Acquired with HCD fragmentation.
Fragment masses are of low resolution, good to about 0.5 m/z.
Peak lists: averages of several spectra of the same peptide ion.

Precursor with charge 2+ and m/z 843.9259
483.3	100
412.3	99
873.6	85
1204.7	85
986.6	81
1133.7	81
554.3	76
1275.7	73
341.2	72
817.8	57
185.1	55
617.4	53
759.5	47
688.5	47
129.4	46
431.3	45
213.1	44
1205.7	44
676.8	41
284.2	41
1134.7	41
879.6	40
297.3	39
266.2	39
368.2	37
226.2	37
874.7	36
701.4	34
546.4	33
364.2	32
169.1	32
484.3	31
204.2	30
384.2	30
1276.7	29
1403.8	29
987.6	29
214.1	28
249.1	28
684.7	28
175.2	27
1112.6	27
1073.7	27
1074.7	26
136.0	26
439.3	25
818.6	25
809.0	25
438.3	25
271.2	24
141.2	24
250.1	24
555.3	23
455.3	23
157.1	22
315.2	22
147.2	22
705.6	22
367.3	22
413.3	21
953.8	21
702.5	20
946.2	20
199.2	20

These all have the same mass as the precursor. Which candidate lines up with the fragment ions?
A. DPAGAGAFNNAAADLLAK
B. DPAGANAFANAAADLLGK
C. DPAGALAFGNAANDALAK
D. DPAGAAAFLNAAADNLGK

Select D (DPAGAAAFLNAAADNLGK). Matched ions (b and y): 10 for A, 9 for B, 9 for C and 21 for D.

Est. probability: 99%
Identified fragments: [(147.2, "y1"), (185.1, "a2"), (204.2, "y2"), (213.1, "b2"), (266.2, "b3-H2O"), (284.2, "b3"), (341.2, "b4"), (384.2, "a5"), (412.3, "b5"), (431.3, "y4"), (455.3, "a6"), (483.3, "b6"), (484.3, "b6 M+1"), (546.4, "y5"), (554.3, "b7"), (555.3, "b7 M+1"), (617.4, "y6"), (688.5, "y7"), (701.4, "b8"), (759.5, "y8"), (873.6, "y9"), (874.7, "y9 M+1"), (986.6, "y10"), (987.6, "y10 M+1"), (1133.7, "y11"), (1134.7, "y11 M+1"), (1204.7, "y12"), (1205.7, "y12 M+1"), (1275.7, "y13"), (1276.7, "y13 M+1"), (1403.8, "y15")]